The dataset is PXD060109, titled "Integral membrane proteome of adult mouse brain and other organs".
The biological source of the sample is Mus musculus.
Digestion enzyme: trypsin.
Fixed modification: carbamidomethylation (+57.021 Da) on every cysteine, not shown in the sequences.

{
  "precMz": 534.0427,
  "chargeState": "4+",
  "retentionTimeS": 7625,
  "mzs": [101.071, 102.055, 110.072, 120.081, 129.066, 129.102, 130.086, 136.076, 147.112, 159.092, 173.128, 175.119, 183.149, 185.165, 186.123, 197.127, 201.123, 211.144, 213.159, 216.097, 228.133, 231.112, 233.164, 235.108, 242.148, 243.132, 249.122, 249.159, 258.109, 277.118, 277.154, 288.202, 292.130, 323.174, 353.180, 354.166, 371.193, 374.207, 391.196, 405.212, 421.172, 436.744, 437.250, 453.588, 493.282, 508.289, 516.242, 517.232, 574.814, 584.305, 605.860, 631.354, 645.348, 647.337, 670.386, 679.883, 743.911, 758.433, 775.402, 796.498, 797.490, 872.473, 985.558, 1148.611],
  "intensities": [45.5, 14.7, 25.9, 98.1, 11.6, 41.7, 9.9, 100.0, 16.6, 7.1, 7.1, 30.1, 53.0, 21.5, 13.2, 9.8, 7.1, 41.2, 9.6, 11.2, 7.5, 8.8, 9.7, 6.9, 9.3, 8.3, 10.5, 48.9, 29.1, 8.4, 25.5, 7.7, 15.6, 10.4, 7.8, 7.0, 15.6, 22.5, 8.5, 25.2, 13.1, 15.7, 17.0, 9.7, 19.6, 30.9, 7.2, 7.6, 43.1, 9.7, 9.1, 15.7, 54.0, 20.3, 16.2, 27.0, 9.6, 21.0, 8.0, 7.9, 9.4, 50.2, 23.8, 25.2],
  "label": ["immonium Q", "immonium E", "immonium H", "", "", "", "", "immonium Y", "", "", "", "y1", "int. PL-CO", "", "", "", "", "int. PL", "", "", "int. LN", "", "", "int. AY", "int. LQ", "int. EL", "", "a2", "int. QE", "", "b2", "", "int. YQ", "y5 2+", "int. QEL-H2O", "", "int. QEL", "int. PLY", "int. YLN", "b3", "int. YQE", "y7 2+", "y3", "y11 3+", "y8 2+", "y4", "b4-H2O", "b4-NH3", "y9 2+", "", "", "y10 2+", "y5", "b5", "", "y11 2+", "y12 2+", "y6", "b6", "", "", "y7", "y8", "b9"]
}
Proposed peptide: LYQELQPLYLNLHAYVR - 0.99
Modified residues: none
Chemical formula: C101H153N25O26
Cleavages seen: 13 of 16
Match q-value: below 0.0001
From protein: Angiotensin-converting enzyme (Ace, P09470)
Location: 846-862
Protein's organism: Mus musculus
Neutral mass: 2132.142 Da